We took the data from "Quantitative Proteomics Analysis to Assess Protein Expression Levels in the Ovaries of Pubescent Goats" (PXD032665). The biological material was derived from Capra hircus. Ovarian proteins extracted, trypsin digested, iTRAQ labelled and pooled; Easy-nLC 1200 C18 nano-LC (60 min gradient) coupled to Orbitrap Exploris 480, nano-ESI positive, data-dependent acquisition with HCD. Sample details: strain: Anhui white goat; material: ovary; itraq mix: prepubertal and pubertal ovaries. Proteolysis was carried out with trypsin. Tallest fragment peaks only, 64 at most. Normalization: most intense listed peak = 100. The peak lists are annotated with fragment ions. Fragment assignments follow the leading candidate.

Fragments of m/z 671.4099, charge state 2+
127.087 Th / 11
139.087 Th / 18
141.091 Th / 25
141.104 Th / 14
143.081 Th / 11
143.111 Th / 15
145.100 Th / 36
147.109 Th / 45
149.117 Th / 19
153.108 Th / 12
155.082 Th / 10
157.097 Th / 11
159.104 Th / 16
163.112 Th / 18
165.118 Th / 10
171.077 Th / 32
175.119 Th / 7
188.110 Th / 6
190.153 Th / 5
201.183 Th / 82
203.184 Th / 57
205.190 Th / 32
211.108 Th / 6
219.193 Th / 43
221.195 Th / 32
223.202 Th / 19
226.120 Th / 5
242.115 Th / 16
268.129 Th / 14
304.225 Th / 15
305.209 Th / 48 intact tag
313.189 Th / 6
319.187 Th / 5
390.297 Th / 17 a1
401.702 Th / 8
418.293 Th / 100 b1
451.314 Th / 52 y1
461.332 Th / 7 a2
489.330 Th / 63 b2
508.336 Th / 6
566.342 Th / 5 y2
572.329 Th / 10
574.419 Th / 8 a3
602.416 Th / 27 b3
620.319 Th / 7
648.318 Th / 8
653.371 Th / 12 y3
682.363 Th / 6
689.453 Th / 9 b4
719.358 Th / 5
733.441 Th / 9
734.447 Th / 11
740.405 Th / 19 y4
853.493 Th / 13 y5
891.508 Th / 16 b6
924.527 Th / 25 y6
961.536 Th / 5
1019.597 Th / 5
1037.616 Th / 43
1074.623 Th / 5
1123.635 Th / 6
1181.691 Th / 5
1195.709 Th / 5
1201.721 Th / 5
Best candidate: [+304.2054]-LALSSDK[+304.2054] (99%)
Modified residues: an iTRAQ 8-plex tag on the N-terminus and an iTRAQ 8-plex tag on K7
Formula: C45[13C]14H104N14[15N]2O18
Explained intensity: 34%
Cleavages seen: 6 of 6
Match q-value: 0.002
Neutral mass: 1340.805 Da